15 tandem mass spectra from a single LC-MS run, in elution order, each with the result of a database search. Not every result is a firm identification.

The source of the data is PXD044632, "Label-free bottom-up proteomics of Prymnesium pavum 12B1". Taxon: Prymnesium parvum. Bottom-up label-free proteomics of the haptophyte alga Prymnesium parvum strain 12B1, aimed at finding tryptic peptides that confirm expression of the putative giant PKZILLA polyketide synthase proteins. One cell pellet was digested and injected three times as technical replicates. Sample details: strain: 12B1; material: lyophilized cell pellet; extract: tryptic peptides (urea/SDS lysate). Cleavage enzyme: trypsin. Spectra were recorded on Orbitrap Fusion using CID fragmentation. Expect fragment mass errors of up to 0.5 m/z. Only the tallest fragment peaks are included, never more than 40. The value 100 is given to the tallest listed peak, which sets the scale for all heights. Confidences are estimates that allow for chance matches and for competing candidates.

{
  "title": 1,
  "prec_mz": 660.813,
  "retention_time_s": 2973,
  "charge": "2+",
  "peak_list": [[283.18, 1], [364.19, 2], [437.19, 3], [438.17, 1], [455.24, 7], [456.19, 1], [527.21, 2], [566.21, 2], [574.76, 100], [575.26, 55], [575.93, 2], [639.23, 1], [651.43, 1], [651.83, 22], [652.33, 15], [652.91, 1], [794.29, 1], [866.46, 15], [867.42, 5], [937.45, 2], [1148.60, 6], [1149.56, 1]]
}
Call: ATPNAPEIYC[+57.0215]GK, 0.90
From protein: Fructose-bisphosphate aldolase (AB1Y20_009812, A0AB34K5M0)
Marked peaks:
364.19	y3+
527.21	y4+
866.46	y7+
1148.60	y10+
574.76	y10++
455.24	b5+
437.19	b5-H2O+
651.83	precursor-H2O++
456.19	b5+ iso1
867.42	y7+ iso1
1149.56	y10+ iso1

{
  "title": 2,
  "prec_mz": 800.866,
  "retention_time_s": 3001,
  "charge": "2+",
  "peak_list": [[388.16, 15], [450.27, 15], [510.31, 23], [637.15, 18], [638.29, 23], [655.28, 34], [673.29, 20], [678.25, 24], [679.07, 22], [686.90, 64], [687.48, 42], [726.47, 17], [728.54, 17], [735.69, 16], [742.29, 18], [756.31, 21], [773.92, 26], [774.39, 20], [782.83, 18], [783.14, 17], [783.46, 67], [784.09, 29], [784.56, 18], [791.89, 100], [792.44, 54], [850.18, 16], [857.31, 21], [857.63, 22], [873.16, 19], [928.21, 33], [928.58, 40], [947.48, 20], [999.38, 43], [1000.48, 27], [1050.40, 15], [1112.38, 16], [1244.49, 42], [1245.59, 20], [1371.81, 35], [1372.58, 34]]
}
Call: TQGTTLAAEYDTDSK, 0.99
From protein: Uncharacterized protein (AB1Y20_008974, A0AB34K2I1)
Marked peaks:
450.27	y4+
857.31	y7+
928.58	y8+
999.38	y9+
1112.38	y10+
1371.81	y13+
388.16	b4+
673.29	b7+
873.16	b9+
655.28	b7-H2O+
726.47	b8-H2O+
791.89	precursor-H2O++
1000.48	y9+ iso1

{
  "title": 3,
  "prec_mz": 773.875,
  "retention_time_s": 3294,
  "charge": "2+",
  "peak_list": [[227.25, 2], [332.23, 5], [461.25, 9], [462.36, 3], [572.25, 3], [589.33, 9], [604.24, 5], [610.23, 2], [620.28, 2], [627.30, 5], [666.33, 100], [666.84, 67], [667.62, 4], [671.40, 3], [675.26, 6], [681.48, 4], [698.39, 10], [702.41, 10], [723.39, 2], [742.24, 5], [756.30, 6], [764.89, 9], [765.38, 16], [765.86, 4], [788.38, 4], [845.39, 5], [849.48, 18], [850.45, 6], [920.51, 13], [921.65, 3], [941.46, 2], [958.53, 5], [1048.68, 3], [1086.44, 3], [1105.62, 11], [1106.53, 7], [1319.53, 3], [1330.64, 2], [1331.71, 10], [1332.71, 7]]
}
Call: TNPEGQAFLQENAK, 0.99
From protein: peptidylprolyl isomerase (AB1Y20_008117, A0AB34IUI5)
Marked peaks:
332.23	y3+
461.25	y4+
589.33	y5+
702.41	y6+
849.48	y7+
920.51	y8+
1048.68	y9+
1105.62	y10+
1331.71	y12+
666.33	y12++
723.39	y13++
627.30	b6+
698.39	b7+
845.39	b8+
958.53	b9+
1086.44	b10+
572.25	y5-NH3+
610.23	b6-NH3+
941.46	b9-NH3+
764.89	precursor-H2O++
462.36	y4+ iso1
850.45	y7+ iso1
921.65	y8+ iso1
1106.53	y10+ iso1
1332.71	y12+ iso1

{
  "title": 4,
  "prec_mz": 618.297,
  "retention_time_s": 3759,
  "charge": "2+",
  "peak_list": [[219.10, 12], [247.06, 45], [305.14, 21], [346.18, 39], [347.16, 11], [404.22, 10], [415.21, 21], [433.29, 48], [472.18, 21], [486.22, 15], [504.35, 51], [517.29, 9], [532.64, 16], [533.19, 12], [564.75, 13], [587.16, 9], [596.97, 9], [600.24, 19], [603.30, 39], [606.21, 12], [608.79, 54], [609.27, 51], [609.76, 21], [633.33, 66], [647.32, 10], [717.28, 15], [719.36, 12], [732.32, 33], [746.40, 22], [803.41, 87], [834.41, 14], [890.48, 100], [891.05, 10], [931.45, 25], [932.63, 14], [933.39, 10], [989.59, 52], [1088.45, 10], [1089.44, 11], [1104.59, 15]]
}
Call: MDVSGLEAQASK, 0.99
From protein: Chloroplast light harvesting protein (AB1Y20_021339, A0AB34JIF1)
Marked peaks:
305.14	y3+
433.29	y4+
504.35	y5+
633.33	y6+
746.40	y7+
803.41	y8+
890.48	y9+
989.59	y10+
1104.59	y11+
247.06	b2+
346.18	b3+
603.30	b6+
732.32	b7+
931.45	b9+
1089.44	b11+
472.18	b5-H2O+
219.10	a2+
415.21	b4-H2O+ or y4-H2O+
486.22	y5-H2O+ or y10-H2O++
609.27	precursor-H2O++
932.63	b9+ iso1

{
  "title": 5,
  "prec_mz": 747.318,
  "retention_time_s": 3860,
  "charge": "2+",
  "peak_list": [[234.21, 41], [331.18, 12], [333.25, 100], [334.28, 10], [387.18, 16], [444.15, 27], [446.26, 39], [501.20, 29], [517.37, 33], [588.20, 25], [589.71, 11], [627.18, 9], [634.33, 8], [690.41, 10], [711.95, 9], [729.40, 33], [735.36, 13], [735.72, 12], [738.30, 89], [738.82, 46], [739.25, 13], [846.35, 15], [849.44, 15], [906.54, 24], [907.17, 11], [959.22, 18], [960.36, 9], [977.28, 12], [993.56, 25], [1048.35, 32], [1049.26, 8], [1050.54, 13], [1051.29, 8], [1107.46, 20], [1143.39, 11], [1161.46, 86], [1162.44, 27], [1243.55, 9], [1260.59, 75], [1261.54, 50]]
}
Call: C[+39.9949]GDAGGSGNSMAIVSK, 0.70
Marked peaks:
234.21	y2+
333.25	y3+
446.26	y4+
517.37	y5+
735.36	y7+
849.44	y8+
906.54	y9+
993.56	y10+
1050.54	y11+
1107.46	y12+
387.18	b4+
444.15	b5+
501.20	b6+
588.20	b7+
846.35	b10+
977.28	b11+
1048.35	b12+
1161.46	b13+
1260.59	b14+
627.18	b8-H2O+
1143.39	b13-H2O+
1243.55	b14-NH3+
738.30	precursor-H2O++
1049.26	b12+ iso1
1162.44	b13+ iso1
1261.54	b14+ iso1

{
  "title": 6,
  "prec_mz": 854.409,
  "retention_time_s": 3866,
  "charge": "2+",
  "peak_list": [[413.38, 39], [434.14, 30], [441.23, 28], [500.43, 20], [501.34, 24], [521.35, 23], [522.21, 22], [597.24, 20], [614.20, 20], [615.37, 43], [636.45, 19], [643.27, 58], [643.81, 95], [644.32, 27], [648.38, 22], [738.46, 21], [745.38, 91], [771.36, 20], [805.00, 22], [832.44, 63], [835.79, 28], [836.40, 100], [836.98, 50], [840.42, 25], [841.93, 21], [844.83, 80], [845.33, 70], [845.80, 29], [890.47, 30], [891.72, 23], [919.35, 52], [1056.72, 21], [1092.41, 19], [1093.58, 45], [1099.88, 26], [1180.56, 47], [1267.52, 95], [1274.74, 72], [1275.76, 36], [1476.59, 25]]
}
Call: VPMISSSSSSPTLSN[+0.9840]GR, 0.95
From protein: Receptor ligand binding region domain-containing protein (AB1Y20_022496, A0AB34JJQ2)
Marked peaks:
434.14	y4+
648.38	y6+
745.38	y7+
832.44	y8+
919.35	y9+
1093.58	y11+
1180.56	y12+
1267.52	y13+
805.00	y16++
441.23	b4+
615.37	b6+
1274.74	b13+
1476.59	b15+
597.24	b6-H2O+
771.36	b8-H2O+
500.43	a5+
845.33	precursor-H2O++
1275.76	b13+ iso1

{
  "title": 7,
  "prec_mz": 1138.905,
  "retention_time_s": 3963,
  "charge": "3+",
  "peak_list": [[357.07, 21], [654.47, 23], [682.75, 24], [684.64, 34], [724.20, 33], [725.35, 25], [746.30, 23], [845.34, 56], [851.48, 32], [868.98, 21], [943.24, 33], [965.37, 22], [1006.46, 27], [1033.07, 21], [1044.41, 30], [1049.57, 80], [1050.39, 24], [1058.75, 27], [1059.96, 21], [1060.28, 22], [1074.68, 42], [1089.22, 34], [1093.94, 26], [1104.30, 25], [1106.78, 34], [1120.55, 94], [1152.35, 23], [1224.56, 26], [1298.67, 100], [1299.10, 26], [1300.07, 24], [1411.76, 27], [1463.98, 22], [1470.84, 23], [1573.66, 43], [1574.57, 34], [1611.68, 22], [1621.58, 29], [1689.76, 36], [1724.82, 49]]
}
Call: RTQAPVAPAASASVSAHSPETVPPPSTLTEEEAK selected as M+1, 0.60
Marked peaks:
1104.30	y10+
1298.67	y12+
1724.82	y16+
724.20	b7+
654.47	b14++
1689.76	b18+
845.34	b18++
1058.75	b22++
1106.78	b23++
1049.57	b22-H2O++

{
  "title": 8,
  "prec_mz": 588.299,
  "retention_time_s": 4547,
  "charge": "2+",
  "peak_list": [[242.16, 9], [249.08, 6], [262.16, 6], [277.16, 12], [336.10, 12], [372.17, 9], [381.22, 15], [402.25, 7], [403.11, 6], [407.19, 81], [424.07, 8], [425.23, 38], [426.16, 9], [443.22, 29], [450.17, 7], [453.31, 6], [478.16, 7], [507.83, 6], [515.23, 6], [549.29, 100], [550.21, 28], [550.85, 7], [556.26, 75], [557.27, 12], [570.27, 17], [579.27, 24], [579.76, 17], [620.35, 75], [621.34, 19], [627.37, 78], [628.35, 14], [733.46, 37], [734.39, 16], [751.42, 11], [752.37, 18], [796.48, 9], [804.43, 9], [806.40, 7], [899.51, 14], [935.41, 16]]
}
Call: [+27.9949]-EITALAPASM[+15.9949]K, 0.90
Marked peaks:
381.22	y3+
549.29	y5+
620.35	y6+
733.46	y7+
804.43	y8+
453.31	y9++
372.17	b3+
443.22	b4+
556.26	b5+
627.37	b6+
277.16	y2-NH3+
425.23	b4-H2O+
579.27	precursor-H2O++
426.16	b4-H2O+ iso1
550.21	y5+ iso1
557.27	b5+ iso1
621.34	y6+ iso1
628.35	b6+ iso1
734.39	y7+ iso1

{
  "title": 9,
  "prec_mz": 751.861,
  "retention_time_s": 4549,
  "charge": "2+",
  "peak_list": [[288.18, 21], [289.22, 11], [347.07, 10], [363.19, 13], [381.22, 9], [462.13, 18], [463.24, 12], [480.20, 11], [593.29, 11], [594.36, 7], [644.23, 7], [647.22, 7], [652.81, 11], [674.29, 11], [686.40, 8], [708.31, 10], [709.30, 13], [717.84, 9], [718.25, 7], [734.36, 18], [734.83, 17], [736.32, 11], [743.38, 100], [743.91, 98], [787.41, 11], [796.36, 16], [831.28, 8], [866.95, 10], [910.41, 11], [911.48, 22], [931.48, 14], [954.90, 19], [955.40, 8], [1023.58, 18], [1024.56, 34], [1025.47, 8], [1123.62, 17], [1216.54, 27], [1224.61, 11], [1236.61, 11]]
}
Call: [+27.9949]-NHTVLDQTYDLR, 0.35
Marked peaks:
288.18	y2+
910.41	y7+
1023.58	y8+
381.22	b3+
480.20	b4+
593.29	b5+
708.31	b6+
363.19	b3-H2O+
462.13	b4-H2O+

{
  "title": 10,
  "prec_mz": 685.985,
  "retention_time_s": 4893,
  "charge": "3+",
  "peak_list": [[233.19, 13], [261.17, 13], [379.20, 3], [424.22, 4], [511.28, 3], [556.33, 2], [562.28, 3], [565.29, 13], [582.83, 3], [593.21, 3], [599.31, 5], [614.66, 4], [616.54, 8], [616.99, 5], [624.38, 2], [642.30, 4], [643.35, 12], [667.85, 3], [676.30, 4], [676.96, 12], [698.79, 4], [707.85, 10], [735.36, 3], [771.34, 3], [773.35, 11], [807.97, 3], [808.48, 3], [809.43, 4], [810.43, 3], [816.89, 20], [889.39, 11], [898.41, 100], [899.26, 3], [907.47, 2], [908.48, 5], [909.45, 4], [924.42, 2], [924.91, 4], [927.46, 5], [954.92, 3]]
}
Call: FLYSMEGVN[+0.9840]HAAAMTGEVK, 0.90
From protein: Ribulose bisphosphate carboxylase large chain (rbcL, Q9GFX2)
Marked peaks:
735.36	y7+
565.29	y11++
643.35	y13++
707.85	y14++
773.35	y15++
816.89	y16++
898.41	y17++
954.92	y18++
261.17	b2+
424.22	b3+
511.28	b4+
642.30	b5+
771.34	b6+
927.46	b8+
889.39	y17-H2O++
624.38	b5-H2O+
233.19	a2+

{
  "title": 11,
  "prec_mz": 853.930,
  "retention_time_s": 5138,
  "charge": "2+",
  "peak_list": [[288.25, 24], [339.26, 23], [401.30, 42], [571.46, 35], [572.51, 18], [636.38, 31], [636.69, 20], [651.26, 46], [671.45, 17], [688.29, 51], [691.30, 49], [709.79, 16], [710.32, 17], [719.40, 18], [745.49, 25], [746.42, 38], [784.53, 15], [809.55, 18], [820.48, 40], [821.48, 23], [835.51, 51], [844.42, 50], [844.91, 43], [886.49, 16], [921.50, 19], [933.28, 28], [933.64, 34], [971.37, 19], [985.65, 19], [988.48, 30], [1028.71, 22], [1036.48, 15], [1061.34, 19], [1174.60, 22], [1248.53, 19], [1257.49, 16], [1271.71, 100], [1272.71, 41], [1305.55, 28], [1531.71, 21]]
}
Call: SEAFPLKLEEC[+57.0215]LNR selected as M+1, 0.99
From protein: Transmembrane protein 242 (AB1Y20_000920, A0AB34K6A3)
Marked peaks:
691.30	y5+
820.48	y6+
933.64	y7+
1061.34	y8+
1174.60	y9+
1271.71	y10+
636.38	y10++
710.32	y11++
288.25	b3+
886.49	b8+
1531.71	b13+
745.49	y12++ or a7+
844.42	precursor-H2O++
821.48	y6+ iso1
1272.71	y10+ iso1

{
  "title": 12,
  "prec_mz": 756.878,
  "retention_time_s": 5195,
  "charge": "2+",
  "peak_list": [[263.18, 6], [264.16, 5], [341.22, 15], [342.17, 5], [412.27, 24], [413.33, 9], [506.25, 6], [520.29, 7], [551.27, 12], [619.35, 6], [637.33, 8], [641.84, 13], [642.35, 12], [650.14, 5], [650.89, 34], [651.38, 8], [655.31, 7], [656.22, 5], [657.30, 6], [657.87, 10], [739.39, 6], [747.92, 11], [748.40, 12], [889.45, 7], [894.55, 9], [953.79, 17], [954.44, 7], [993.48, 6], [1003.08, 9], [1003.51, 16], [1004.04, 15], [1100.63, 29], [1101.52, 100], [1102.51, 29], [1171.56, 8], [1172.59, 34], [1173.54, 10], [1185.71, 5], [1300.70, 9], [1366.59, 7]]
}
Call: LVQAPNSFFM[+15.9949]DVK selected as M+1, 0.55 or LVQAPN[+0.9840]SFFM[+15.9949]DVK, 0.45
A deamidated peptide is hard to tell from a heavier isotope of the unmodified one.
From protein: 40S ribosomal protein S27 (AB1Y20_008434, A0AB34IT54)
Marked peaks under the best match:
655.31	y5+
889.45	y7+
1003.51	y8+
1100.63	y9+
1171.56	y10+
341.22	b3+
412.27	b4+
637.33	y5-H2O+
413.33	b4+ iso1

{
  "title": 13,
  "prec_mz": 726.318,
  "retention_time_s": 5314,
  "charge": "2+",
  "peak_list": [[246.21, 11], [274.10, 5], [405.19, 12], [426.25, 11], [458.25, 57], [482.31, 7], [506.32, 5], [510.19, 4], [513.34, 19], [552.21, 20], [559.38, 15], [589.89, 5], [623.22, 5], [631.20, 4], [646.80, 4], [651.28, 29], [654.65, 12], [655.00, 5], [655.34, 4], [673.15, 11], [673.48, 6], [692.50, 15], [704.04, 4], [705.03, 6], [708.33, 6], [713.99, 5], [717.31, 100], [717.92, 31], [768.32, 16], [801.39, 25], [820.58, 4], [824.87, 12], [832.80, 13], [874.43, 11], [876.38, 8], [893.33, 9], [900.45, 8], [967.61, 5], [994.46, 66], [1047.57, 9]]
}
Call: [+27.9949]-GGMMFVQNTPDAR, 0.90
From protein: Uncharacterized protein (AB1Y20_022952, A0AB34JFN5)
Marked peaks:
246.21	y2+
458.25	y4+
559.38	y5+
673.48	y6+
801.39	y7+
900.45	y8+
1047.57	y9+
589.89	y10++
274.10	b3+
405.19	b4+
552.21	b5+
651.28	b6+
893.33	b8+
994.46	b9+
876.38	b8-NH3+
623.22	a6+
717.31	precursor-H2O++

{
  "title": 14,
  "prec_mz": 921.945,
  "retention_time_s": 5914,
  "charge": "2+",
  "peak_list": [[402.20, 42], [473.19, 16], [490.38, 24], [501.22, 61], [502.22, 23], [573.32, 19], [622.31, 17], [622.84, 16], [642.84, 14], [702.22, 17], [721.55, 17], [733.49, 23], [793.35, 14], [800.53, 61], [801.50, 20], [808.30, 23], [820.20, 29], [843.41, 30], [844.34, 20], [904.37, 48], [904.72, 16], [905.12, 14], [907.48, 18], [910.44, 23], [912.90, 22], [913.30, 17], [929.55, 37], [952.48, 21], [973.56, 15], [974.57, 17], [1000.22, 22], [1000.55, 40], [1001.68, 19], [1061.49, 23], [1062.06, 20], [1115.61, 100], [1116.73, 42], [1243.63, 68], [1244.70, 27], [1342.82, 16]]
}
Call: C[+39.9949]EEVVKDAEGNVIELR, 0.40
Marked peaks:
800.53	y7+
929.55	y8+
1000.55	y9+
1115.61	y10+
1243.63	y11+
622.31	y11++
1342.82	y12+
721.55	y13++
402.20	b3+
501.22	b4+
843.41	b7+
473.19	a4+
912.90	precursor-H2O++
502.22	b4+ iso1
801.50	y7+ iso1
844.34	b7+ iso1
1001.68	y9+ iso1
1116.73	y10+ iso1
1244.70	y11+ iso1

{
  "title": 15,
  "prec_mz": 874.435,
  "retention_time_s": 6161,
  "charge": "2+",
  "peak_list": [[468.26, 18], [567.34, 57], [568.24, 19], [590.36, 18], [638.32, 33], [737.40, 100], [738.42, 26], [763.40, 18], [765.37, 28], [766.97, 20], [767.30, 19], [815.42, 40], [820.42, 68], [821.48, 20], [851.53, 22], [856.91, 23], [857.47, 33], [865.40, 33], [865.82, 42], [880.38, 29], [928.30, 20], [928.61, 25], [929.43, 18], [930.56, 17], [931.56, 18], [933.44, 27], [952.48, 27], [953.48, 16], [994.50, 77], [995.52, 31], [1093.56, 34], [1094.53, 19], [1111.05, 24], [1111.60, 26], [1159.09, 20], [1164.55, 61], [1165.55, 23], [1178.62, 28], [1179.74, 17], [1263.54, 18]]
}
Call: [+27.9949]-AITDSLDALGNTTAATGK, 0.40
Marked peaks:
763.40	y8+
820.42	y9+
933.44	y10+
815.42	b8+
928.61	b9+
865.82	precursor-H2O++
821.48	y9+ iso1
929.43	b9+ iso1